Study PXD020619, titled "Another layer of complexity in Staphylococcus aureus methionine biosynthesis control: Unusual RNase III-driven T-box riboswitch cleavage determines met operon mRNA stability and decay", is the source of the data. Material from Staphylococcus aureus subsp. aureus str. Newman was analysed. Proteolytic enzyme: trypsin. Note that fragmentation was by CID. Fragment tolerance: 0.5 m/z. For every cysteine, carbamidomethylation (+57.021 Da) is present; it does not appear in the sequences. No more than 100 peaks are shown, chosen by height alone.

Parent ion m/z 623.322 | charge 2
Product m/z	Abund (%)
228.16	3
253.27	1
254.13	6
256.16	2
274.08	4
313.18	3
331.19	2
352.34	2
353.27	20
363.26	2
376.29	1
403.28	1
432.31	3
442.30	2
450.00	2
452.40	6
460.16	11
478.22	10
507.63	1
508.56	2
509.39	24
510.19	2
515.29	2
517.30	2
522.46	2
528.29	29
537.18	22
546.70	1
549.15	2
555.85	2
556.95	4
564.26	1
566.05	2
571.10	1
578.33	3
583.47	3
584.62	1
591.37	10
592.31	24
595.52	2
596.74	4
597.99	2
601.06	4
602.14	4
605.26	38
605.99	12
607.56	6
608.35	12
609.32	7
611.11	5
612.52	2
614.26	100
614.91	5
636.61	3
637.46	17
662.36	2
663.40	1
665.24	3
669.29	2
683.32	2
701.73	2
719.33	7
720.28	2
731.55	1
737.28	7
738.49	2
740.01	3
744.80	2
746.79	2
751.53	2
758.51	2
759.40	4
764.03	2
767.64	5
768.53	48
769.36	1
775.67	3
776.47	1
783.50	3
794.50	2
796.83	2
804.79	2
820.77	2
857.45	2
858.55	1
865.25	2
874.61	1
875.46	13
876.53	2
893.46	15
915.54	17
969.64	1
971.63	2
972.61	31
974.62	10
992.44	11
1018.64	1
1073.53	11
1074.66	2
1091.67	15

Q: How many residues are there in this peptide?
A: Length: 12 residues.

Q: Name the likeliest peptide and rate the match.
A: DGTGFMQGVVVK(+8)
Conf.: 0.99

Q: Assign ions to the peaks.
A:
  254.13 y2
  353.27 y3
  452.40 y4
  509.39 y5
  637.46 y6
  768.53 y7
  915.54 y8
  972.61 y9
  274.08 b3
  478.22 b5
  737.28 b7
  893.46 b9
  992.44 b10
  1091.67 b11
  528.29 y10-H2O^2
  256.16 b3-H2O
  313.18 b4-H2O
  460.16 b5-H2O
  591.37 b6-H2O
  719.33 b7-H2O
  875.46 b9-H2O
  974.62 b10-H2O
  1073.53 y10 or b11-H2O
  614.26 p-H2O^2
  769.36 y7+i
  876.53 b9-H2O+i